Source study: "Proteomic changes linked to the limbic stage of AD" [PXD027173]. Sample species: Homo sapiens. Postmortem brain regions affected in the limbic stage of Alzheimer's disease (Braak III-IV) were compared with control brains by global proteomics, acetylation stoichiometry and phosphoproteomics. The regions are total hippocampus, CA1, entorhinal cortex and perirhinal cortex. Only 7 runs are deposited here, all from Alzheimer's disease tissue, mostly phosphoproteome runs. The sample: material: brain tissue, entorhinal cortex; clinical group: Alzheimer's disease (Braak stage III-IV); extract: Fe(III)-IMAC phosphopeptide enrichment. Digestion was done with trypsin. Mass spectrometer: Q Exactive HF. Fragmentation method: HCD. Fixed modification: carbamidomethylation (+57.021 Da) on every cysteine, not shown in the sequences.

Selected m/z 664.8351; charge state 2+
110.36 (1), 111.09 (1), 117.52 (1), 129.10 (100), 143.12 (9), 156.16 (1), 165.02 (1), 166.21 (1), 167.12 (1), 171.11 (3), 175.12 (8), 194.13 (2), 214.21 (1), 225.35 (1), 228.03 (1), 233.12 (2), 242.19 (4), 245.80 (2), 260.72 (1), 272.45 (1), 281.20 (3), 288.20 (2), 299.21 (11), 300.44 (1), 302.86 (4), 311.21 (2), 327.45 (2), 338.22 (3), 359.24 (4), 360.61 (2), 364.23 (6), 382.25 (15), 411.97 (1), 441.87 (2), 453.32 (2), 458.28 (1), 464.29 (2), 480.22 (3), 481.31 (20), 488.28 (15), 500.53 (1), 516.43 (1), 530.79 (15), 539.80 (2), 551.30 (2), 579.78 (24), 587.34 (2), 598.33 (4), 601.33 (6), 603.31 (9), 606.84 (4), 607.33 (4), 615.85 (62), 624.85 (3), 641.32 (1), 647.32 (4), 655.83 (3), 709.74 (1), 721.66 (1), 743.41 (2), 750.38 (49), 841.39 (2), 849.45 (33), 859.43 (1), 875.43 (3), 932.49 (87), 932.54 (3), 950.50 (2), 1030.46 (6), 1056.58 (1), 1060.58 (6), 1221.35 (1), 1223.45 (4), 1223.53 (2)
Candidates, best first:
* GLKT(ph)VFDEAIR	confident, 99%
Mods: phosphorylation on T4
Chemical formula: C56H94N15O20P
Calculated mass: 1327.6537 Da
Explained intensity: 67%
Cleavages seen: 9 of 10
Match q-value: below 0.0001
Peak labels: 932.49 -> y8-H3PO4, 615.85 -> precursor-H3PO4^2, 750.38 -> y6, 849.45 -> y7, 579.78 -> y9^2, 481.31 -> b5-H3PO4, 382.25 -> b4-H3PO4, 488.28 -> y4, 530.79 -> y9-H3PO4^2, 299.21 -> b3, 603.31 -> y5, 143.12 -> a2, 175.12 -> y1, 1030.46 -> y8, 1060.58 -> y9-H3PO4, 359.24 -> y3, 242.19 -> int(LK), 480.22 -> b4, 171.11 -> b2, 655.83 -> precursor-H2O^2, 281.20 -> b3-H2O, 743.41 -> b7-H3PO4, 841.39 -> b7, 587.34 -> y10-H3PO4^2, 288.20 -> y2, 1056.58 -> b10-H3PO4